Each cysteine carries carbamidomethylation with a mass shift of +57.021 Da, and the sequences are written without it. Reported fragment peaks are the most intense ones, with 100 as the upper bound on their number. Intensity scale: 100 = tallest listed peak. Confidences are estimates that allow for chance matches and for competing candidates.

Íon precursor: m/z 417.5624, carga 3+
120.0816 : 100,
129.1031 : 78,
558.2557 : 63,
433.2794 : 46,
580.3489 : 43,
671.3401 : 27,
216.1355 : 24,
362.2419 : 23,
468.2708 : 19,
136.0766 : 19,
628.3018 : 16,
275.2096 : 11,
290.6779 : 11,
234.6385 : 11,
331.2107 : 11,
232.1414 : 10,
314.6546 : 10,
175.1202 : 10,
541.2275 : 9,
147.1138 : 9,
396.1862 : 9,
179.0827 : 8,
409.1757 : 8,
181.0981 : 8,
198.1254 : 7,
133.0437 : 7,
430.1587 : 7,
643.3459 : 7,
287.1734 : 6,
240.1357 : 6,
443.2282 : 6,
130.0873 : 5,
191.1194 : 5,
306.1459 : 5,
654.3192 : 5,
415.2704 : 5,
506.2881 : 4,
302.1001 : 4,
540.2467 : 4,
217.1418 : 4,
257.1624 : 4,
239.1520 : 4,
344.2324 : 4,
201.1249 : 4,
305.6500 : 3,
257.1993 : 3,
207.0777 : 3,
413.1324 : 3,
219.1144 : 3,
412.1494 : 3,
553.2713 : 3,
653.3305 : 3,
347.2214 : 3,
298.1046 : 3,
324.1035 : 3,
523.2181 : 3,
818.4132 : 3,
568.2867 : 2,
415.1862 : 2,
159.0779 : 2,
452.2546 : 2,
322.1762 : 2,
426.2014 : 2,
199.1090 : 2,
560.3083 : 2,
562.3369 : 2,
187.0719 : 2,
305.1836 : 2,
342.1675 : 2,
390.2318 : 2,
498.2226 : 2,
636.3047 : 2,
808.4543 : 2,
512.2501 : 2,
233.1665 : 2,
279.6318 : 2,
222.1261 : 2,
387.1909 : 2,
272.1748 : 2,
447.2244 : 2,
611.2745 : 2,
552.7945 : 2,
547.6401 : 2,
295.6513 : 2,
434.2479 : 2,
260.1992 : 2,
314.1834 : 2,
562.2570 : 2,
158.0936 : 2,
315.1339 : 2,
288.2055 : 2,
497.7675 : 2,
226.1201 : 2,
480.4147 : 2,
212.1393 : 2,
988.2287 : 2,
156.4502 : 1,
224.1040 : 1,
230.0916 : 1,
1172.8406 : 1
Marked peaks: 120.0816 immonium F | 129.1031 y(1)-H2O | 558.2557 b(5) | 433.2794 y(4) | 580.3489 y(5) | 671.3401 b(6) | 216.1355 SK internal | 362.2419 y(3) | 275.2096 y(2) | 290.6779 y(5)(2+) | 541.2275 b(5)-NH3 | 147.1138 y(1) | 198.1254 SK-H2O internal | 430.1587 QGED internal | 643.3459 a(6) | 287.1734 ASK internal | 240.1357 b(2)-NH3 | 443.2282 b(4) | 130.0873 y(1)-NH3 | 191.1194 FA-CO internal | 306.1459 FAS internal | 654.3192 b(6)-NH3 | 415.2704 y(4)-H2O | 302.1001 GED internal | 540.2467 b(5)-H2O | 217.1418 y(4)(2+) | 257.1624 b(2) | 239.1520 b(2)-H2O | 344.2324 y(3)-H2O | 257.1993 y(2)-H2O | 219.1144 FA internal | 653.3305 b(6)-H2O | 347.2214 y(6)(2+) | 818.4132 b(7) | 415.1862 GEDI internal | 159.0779 AS internal | 426.2014 b(4)-NH3 | 562.3369 y(5)-H2O | 187.0719 GE internal | 808.4543 y(7) | 279.6318 b(5)(2+) | 447.2244 DIFA internal | 552.7945 b(10)(2+) | 314.1834 b(3) | 315.1339 QGE internal | 497.7675 y(9)(2+)
Rank 1: KQGEDIFASKK, 99%
Share of listed intensity explained: 71%
Backbone bonds with an ion: 9 of 10
Order taken from the database: K1-Q2

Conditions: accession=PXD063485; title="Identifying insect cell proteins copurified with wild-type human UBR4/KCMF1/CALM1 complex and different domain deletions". Sample species: Trichoplusia ni. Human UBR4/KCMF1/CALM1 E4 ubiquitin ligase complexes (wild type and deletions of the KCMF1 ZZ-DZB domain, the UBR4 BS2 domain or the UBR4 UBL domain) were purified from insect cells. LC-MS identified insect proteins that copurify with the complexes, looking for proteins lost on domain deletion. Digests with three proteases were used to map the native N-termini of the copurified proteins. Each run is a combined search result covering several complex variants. The sample: strain: High Five cells; material: purified recombinant human UBR4/KCMF1/CALM1 complex with copurified insect proteins; extract: HisTrap affinity and size-exclusion purification. Proteolysis was carried out with trypsin. Precursors were fragmented using HCD; instrument: Orbitrap Exploris 480.